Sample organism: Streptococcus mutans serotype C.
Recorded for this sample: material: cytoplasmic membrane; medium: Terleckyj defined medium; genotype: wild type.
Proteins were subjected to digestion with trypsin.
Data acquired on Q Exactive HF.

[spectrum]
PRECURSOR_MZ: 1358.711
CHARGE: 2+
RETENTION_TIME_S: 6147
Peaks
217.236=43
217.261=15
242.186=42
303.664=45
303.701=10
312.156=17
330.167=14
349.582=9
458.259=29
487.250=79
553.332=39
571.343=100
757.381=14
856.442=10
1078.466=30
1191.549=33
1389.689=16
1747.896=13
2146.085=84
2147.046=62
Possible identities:
1) DTLKIPSDVTSGIVVLSTQSGMPADGK - 90%
Theoretical neutral mass: 2715.4001 Da
Intensity explained: 70%
Backbone bonds with an ion: 8 of 26
Source protein: Serine protease HtrA (htrA, Q8DRQ6)
Precursor neutral mass: 2715.407 Da
Order taken from the database: D1-L3, P6-V9, T10-I13, S17-M22, P23-K27
Labelled peaks:
242.186,int LK
312.156,b3-H2O
330.167,b3
458.259,b4
487.250,y5
553.332,b5-H2O
571.343,b5
1078.466,y11
1191.549,y12
1389.689,y14
1747.896,y18
2146.085,y22